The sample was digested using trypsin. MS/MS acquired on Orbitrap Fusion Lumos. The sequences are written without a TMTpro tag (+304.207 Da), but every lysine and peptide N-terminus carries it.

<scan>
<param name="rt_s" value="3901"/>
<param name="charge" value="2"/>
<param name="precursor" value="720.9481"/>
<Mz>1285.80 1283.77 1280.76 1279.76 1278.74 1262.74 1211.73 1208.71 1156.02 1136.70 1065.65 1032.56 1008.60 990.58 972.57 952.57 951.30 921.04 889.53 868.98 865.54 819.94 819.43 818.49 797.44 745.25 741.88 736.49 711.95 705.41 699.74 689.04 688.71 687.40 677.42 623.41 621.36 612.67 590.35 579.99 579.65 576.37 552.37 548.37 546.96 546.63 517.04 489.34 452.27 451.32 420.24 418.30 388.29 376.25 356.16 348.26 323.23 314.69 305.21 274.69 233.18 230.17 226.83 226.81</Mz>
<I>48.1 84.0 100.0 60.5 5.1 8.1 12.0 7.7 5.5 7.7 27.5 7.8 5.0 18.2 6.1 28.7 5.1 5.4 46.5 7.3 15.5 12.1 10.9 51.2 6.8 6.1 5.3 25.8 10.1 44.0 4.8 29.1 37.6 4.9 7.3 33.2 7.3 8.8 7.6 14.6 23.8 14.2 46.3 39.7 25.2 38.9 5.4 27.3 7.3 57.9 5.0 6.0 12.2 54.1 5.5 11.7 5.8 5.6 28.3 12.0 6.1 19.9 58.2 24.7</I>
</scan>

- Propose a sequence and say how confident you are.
  ALSQ(deam)LATK
Probability correct: 0.99
Alternative assignments: none in contention

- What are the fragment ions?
  - y(1)+, 451.32
- y(2)+, 552.37
- y(3)+, 623.41
- y(4)+, 736.49
- y(5)+, 865.54
- y(6)+, 952.57
- y(7)+, 1065.65
- b(1)+, 376.25
- b(2)+, 489.34
- b(3)+, 576.37
- b(4)+, 705.41
- b(5)+, 818.49
- b(6)+, 889.53
- b(7)+, 990.58
- b(4)-H2O+, 687.40
- b(7)-H2O+, 972.57
- a(1)+, 348.26
- a(3)+, 548.37
- a(4)+, 677.42
- p-H2O++, 711.95
- whole tag, 305.21

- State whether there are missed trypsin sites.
  Missed sites: 0.

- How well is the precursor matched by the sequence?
  theoretical_mz=720.9495; error=-2.0 ppm.

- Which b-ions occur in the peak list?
  b1, b2, b3, b4, b5, b6 and b7.

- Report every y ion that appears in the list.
  y1, y2, y3, y4, y5, y6 and y7.